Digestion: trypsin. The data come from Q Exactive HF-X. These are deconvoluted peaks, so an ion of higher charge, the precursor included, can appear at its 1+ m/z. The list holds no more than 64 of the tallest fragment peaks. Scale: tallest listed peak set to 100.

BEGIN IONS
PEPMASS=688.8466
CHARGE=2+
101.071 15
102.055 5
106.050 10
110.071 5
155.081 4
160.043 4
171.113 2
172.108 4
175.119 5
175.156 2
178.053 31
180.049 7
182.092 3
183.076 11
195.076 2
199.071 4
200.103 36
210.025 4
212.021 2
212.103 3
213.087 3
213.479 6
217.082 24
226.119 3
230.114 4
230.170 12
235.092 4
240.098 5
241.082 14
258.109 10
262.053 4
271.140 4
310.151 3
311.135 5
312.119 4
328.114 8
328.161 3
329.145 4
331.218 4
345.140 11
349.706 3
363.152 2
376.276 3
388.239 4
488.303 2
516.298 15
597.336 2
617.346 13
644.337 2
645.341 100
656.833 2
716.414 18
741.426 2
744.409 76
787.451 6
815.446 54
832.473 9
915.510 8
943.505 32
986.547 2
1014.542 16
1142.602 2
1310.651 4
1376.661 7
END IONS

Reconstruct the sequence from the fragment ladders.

Neutral precursor mass: 1375.679 Da, from m/z 688.8466 at charge 2+.

y series, read from the C-terminus, starting from water plus a proton (19.018):
y1 106.050: +87.032 = S
y2 235.092: +129.042 = E
y3 363.152: +128.060 = Q
Remaining mass between the last y ion and MH+: 1013.53 = a gap of unknown composition

Stepping through the b ions from the N-terminus, beginning from a proton (1.007):
b1 331.218: +330.211 = T with the terminal +229.16
b2 388.239: +57.021 = G
b3 516.298: +128.059 = Q
b4 645.341: +129.043 = E
b5 744.409: +99.068 = V
b6 815.446: +71.037 = A
b7 943.505: +128.059 = Q
b8 1014.542: +71.037 = A
b9 1142.602: +128.060 = Q
End of the b ladder to MH+ - H2O: 216.07 = a gap that could be D + T, or E + S

Record: peptide [TMT6plex]-TGQEVAQAQES, matched; mass 1375.678 Da, calculated.

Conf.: 99%
Peak identities:
101.071 → immonium Q
102.055 → immonium E
106.050 → y1
171.113 → internal VA
172.108 → internal AQ-CO
200.103 → internal AQ
217.082 → y2-H2O
230.114 → internal QE-CO
230.170 → tag ion
235.092 → y2
240.098 → internal QE-H2O
258.109 → internal QE
271.140 → internal AQA
311.135 → internal AQE-H2O
328.161 → internal QAQ
329.145 → internal AQE
331.218 → b1
345.140 → y3-H2O
363.152 → y3
388.239 → b2
488.303 → a3
516.298 → b3
617.346 → a4
645.341 → b4
716.414 → a5
744.409 → b5
787.451 → a6
815.446 → b6
915.510 → a7
943.505 → b7
986.547 → a8
1014.542 → b8
1142.602 → b9